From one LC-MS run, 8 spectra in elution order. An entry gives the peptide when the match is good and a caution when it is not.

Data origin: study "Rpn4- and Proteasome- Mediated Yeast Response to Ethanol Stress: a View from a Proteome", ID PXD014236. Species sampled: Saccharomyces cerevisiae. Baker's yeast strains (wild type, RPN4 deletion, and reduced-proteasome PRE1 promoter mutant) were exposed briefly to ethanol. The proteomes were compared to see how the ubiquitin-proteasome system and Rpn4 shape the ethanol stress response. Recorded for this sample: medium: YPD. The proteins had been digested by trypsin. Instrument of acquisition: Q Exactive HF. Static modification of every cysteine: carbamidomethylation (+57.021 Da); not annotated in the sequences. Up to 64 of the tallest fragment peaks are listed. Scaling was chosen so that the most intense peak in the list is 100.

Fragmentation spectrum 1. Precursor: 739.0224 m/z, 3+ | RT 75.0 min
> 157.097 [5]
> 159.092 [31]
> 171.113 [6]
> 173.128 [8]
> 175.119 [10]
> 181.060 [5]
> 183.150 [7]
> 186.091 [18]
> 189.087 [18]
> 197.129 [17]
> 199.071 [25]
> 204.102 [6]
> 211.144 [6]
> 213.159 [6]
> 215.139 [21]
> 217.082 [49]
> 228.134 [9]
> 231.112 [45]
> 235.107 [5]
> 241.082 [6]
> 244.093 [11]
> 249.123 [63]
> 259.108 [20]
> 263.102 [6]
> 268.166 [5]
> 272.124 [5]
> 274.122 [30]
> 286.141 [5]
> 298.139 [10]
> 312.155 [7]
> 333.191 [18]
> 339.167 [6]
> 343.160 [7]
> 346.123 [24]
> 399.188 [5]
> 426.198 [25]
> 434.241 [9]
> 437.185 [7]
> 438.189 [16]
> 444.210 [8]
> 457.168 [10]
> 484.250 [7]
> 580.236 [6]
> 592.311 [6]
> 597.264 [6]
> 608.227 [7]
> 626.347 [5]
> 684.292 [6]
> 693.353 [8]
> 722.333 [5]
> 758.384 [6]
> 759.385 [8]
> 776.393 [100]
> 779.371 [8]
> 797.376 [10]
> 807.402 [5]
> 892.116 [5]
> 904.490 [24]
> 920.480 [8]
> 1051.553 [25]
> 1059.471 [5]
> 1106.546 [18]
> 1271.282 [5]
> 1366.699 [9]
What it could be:
#1 EFSEEVQDSLFKPSSATWK	probable
Modified residues: none
Elemental formula: C100H147N23O34
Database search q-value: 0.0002
From protein: Protein SCP160 (SCP160, P06105)
Measured neutral mass: 2214.045 Da
Specificity: one end was not made by the enzyme
Peaks accounted for: 333.191: y2, 434.241: y3, 592.311: y5, 776.393: y7, 904.490: y8, 1051.553: y9, 626.347: y11 2+, 1366.699: y12, 758.384: y7-H2O, 259.108: b2-H2O, 249.123: a2, 272.124: internal-PSS, 343.160: internal-VQD, 346.123: internal-SEE, 444.210: internal-QDSL, 159.092: imm. W

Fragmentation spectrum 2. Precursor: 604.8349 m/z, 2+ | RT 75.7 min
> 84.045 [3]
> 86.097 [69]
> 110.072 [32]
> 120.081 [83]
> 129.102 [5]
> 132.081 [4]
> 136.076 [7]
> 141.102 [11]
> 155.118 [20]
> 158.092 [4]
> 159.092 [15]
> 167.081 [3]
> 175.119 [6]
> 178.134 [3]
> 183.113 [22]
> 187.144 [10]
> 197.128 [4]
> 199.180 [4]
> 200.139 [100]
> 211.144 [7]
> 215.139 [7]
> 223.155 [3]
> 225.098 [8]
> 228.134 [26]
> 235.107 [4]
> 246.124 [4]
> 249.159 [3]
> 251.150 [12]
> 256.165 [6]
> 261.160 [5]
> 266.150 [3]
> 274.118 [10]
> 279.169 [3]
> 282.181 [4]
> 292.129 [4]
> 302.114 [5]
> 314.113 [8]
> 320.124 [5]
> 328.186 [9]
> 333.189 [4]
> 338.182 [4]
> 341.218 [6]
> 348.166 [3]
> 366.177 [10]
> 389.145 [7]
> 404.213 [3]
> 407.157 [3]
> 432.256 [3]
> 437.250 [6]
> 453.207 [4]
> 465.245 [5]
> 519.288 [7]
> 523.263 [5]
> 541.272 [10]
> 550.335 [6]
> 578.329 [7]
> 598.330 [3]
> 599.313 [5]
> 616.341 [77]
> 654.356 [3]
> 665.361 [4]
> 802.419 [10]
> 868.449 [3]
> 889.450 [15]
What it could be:
#1 NILVDLHSQGL	uncertain
Measured neutral mass: 1207.655 Da
Peaks accounted for: 404.213: y4, 541.272: y5, 654.356: y6, 868.449: y8, 228.134: b2, 341.218: b3, 523.263: y5-H2O, 200.139: a2, 328.186: internal-LVD, 338.182: internal-LHS, 366.177: internal-DLH, 453.207: internal-DLHS, 465.245: internal-VDLH, 84.045: imm. Q-NH3, 86.097: imm. L/I, 110.072: imm. H

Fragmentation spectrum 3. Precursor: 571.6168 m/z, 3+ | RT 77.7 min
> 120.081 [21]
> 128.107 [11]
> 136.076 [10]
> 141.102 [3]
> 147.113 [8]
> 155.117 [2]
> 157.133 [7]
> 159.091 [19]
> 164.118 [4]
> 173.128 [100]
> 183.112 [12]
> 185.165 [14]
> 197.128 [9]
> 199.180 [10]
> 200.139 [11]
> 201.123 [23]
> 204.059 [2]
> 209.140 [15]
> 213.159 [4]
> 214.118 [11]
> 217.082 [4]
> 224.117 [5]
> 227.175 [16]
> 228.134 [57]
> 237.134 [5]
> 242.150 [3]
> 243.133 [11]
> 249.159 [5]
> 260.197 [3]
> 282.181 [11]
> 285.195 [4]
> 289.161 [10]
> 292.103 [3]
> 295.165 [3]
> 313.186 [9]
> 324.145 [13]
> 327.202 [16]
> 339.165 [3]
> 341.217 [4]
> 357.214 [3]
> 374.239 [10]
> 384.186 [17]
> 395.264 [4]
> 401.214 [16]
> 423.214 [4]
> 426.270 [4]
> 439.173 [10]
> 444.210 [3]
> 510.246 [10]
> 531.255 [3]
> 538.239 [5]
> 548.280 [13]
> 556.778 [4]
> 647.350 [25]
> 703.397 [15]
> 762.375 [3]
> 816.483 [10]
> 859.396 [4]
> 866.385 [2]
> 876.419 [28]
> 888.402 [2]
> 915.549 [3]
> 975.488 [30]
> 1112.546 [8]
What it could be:
#1 SIVDWHVNDVFPER	secure
Modified residues: none
Elemental formula: C78H113N21O23
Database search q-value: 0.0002
From protein: Adenylate kinase isoenzyme 6 homolog FAP7 (FAP7, Q12055)
Measured neutral mass: 1711.829 Da
Specificity: one end was not made by the enzyme
Peaks accounted for: 401.214: y3, 548.280: y4, 647.350: y5, 762.375: y6, 876.419: y7, 975.488: y8, 1112.546: y9, 556.778: y9 2+, 201.123: b2, 384.186: y3-NH3, 531.255: y4-NH3, 859.396: y7-NH3, 183.112: b2-H2O, 282.181: b3-H2O, 173.128: a2, 185.165: internal-IV-CO, 209.140: internal-HV-CO, 213.159: internal-IV, 214.118: internal-VN, 237.134: internal-HV, 324.145: internal-WH, 423.214: internal-WHV, 439.173: internal-DWH, 538.239: internal-VDWH, 120.081: imm. F, 159.091: imm. W

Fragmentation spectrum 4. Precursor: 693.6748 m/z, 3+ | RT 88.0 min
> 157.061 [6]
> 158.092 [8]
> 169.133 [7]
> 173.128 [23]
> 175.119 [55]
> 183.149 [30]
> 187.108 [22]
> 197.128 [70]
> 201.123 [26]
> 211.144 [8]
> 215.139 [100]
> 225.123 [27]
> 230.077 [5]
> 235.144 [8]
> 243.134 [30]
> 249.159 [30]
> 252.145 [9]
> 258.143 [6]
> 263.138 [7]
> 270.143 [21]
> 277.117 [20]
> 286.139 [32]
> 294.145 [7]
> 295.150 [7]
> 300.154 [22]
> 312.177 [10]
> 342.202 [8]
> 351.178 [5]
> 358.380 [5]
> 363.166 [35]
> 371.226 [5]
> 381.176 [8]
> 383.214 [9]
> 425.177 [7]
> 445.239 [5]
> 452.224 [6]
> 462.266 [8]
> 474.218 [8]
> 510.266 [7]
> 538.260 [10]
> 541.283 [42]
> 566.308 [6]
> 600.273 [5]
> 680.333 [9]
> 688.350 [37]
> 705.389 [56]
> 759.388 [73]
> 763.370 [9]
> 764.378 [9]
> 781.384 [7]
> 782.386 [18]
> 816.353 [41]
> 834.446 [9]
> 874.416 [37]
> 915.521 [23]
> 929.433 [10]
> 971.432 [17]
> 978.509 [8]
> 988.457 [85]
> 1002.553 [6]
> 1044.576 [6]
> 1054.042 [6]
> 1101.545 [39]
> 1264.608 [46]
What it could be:
#1 ELSSLADVYINDAFGTAHR	secure
Modified residues: none
Elemental formula: C91H139N25O31
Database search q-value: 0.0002
From protein: Phosphoglycerate kinase (PGK1, P00560)
Measured neutral mass: 2078.003 Da
Specificity: one end was not made by the enzyme
Peaks accounted for: 175.119: y1, 312.177: y2, 383.214: y3, 541.283: y5, 688.350: y6, 759.388: y7, 874.416: y8, 988.457: y9, 1101.545: y10, 1264.608: y11, 243.134: b2, 158.092: y1-NH3, 295.150: y2-NH3, 971.432: y9-NH3, 225.123: b2-H2O, 215.139: a2, 173.128: internal-LS-CO, 201.123: internal-LS, 230.077: internal-ND, 235.144: internal-VY-CO, 263.138: internal-VY, 286.139: internal-ADV, 300.154: internal-LAD

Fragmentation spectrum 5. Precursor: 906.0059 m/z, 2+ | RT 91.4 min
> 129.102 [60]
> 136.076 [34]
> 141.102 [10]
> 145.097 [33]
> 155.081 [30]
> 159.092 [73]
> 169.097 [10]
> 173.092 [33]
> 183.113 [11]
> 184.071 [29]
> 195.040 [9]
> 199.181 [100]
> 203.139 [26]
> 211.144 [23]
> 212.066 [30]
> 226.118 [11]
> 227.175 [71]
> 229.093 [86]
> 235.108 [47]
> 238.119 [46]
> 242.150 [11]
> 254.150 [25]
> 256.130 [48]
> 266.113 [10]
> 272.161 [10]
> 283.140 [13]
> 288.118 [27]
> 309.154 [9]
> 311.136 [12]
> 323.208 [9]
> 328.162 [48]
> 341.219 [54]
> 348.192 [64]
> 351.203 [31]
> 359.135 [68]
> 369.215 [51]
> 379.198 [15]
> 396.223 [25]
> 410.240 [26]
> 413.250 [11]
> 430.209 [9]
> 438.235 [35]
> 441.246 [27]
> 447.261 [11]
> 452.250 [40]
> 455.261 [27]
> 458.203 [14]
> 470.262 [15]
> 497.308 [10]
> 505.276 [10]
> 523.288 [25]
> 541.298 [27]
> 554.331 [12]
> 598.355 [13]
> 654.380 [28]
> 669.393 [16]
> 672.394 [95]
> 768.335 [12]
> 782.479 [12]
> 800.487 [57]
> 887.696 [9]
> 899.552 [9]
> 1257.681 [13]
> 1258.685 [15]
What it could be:
#1 ILNNVDGWVKPGTLTAL	secure
Modified residues: none
Elemental formula: C83H135N21O24
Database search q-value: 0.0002
Measured neutral mass: 1809.997 Da
Specificity: one end was not made by the enzyme
Peaks accounted for: 203.139: y2, 672.394: y7, 800.487: y8, 899.552: y9, 1257.681: y12, 227.175: b2, 341.219: b3, 455.261: b4, 554.331: b5, 654.380: y7-H2O, 782.479: y8-H2O, 323.208: b3-H2O, 438.235: b4-NH3, 199.181: a2, 238.119: internal-PGT-H2O, 254.150: internal-GTL-H2O, 256.130: internal-PGT, 272.161: internal-GTL, 328.162: internal-NNV, 359.135: internal-DGW, 369.215: internal-PGTL, 441.246: internal-LNNV, 458.203: internal-VDGW, 470.262: internal-PGTLT, 541.298: internal-PGTLTA, 159.092: imm. W, 1258.685: y12 isotope

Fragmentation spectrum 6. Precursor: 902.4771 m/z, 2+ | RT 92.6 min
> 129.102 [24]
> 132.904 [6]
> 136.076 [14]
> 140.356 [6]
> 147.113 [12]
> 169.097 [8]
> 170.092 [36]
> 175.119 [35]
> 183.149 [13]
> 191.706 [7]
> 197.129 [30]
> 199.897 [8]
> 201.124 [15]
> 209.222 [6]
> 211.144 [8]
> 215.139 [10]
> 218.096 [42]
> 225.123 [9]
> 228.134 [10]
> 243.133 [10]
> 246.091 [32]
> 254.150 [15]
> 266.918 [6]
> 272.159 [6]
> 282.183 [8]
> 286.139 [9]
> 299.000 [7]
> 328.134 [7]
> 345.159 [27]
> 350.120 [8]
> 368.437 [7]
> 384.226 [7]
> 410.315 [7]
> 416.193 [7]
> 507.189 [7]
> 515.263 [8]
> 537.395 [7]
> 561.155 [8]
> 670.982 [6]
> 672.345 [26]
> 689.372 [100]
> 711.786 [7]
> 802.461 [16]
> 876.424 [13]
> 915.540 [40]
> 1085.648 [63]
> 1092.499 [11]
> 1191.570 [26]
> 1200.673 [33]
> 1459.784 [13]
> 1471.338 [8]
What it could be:
#1 NMVSTADGILIPGGFGVR	probable
Modified residues: none
Elemental formula: C79H130N22O24S
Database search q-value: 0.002
From protein: CTP synthase 1 (URA7, P28274)
Measured neutral mass: 1802.940 Da
Specificity: one end was not made by the enzyme
Peaks accounted for: 175.119: y1, 689.372: y7, 802.461: y8, 915.540: y9, 1085.648: y11, 1200.673: y12, 1459.784: y15, 246.091: b2, 345.159: b3, 672.345: y7-NH3, 328.134: b3-NH3, 218.096: a2, 183.149: internal-IP-CO, 211.144: internal-IP, 286.139: internal-DGI, 416.193: internal-PGGFG, 515.263: internal-PGGFGV

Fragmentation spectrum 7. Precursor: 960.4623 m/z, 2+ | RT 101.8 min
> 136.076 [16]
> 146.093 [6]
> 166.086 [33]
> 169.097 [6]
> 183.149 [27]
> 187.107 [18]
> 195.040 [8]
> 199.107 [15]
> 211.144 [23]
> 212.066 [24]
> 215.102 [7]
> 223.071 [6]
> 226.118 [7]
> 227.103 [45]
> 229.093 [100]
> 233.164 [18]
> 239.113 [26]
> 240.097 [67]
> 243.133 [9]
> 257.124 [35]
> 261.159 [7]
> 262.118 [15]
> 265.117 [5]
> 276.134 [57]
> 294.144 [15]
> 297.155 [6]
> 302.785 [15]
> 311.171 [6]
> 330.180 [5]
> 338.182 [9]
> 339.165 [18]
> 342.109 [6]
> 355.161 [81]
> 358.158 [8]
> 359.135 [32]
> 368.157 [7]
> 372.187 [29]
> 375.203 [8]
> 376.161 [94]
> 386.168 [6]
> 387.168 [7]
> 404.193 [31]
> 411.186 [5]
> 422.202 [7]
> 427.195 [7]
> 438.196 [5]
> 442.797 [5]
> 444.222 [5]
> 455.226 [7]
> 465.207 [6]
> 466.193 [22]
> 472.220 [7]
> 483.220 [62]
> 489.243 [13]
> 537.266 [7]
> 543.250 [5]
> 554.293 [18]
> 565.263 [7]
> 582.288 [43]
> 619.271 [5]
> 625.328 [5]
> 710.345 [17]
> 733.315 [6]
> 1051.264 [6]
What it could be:
#1 NNFIEDLAPEQQVQQF	probable
Modified residues: none
Elemental formula: C85H126N22O29
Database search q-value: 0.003
From protein: Ubiquitin carboxyl-terminal hydrolase 6 (UBP6, P43593)
Measured neutral mass: 1918.910 Da
Specificity: one end was not made by the enzyme
Peaks accounted for: 166.086: y1, 294.144: y2, 422.202: y3, 229.093: b2, 376.161: b3, 489.243: b4, 733.315: b6, 276.134: y2-H2O, 404.193: y3-H2O, 212.066: b2-NH3, 359.135: b3-NH3, 472.220: b4-NH3, 355.161: internal-PEQ, 358.158: internal-IED, 368.157: internal-EQQ-H2O, 375.203: internal-NFI, 386.168: internal-EQQ, 483.220: internal-PEQQ, 582.288: internal-PEQQV, 710.345: internal-PEQQVQ

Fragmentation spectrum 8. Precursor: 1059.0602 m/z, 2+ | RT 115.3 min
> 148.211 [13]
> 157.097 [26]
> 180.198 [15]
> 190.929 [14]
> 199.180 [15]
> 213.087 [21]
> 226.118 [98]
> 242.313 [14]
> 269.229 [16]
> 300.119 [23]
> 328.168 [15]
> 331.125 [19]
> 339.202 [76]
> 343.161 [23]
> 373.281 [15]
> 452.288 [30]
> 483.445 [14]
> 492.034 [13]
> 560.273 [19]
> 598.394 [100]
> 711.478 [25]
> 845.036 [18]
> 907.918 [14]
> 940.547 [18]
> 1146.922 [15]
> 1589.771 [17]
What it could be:
#1 GVETSFTNDLLNDLPQLIK	probable
Modified residues: none
Elemental formula: C94H153N23O32
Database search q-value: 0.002
From protein: Cystathionine gamma-lyase (CYS3, P31373)
Measured neutral mass: 2116.106 Da
Specificity: one end was not made by the enzyme
Peaks accounted for: 373.281: y3, 598.394: y5, 711.478: y6, 940.547: y8, 157.097: b2, 331.125: internal-TND, 339.202: internal-LPQ, 343.161: internal-NDL, 452.288: internal-LPQL